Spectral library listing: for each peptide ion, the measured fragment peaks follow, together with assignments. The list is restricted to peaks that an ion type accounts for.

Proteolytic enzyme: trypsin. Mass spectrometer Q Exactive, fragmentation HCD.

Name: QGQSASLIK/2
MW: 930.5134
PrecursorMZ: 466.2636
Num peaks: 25
84.045 174 Imm-Q-NH3
84.081 244 Imm-K-NH3
86.097 543 Imm-L/I
101.071 276 a(1)
129.102 371 y(1)-H2O
130.086 341 y(1)-NH3
147.113 698 y(1)
158.093 40 a(2)
168.077 79 b(2)-H2O
169.060 134 b(2)-NH3
186.087 183 b(2)
260.196 195 y(2)
297.120 175 b(3)-NH3
359.195 26 int(SASL)
373.281 24 y(3)
384.151 22 b(4)-NH3
457.253 999 precursor-H2O²⁺
460.314 159 y(4)
531.347 124 y(5)
618.381 246 y(6)
654.323 115 b(7)-H2O
729.416 24 y(7)-NH3
746.435 33 y(7)
767.402 26 b(8)-H2O
803.460 67 y(8)
P(correct): 0.99

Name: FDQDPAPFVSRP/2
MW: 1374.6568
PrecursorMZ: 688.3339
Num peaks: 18
101.071 175 Imm-Q
120.081 285 Imm-F
235.107 103 a(2)
263.102 157 b(2)
351.699 109 y(6)²⁺
359.121 125 int(DQD)
359.201 138 y(3)
391.160 98 b(3)
458.270 38 y(4)
489.159 27 b(4)-NH3
506.188 233 b(4)
548.283 36 y(10)-H2O²⁺
587.325 27 y(5)-H2O
674.276 86 b(6)
702.392 427 y(6)
773.422 90 y(7)
870.481 999 y(8)
985.511 205 y(9)
P(correct): 0.99

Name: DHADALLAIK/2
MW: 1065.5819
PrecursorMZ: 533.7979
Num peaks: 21
84.081 140 Imm-K-NH3
86.097 999 Imm-L/I
110.072 122 Imm-H
129.102 246 y(1)-H2O
130.086 102 y(1)-NH3
147.113 257 y(1)
225.098 89 a(2)
235.083 40 b(2)-H2O
253.093 368 b(2)
260.196 88 y(2)
324.130 61 b(3)
331.234 45 y(3)
476.285 109 y(9)²⁺
510.194 46 b(5)
524.798 107 precursor-H2O²⁺
525.288 42 precursor-NH3²⁺
623.277 93 b(6)
628.445 34 y(6)
743.462 51 y(7)
807.398 161 b(8)
814.500 168 y(8)
P(correct): 0.99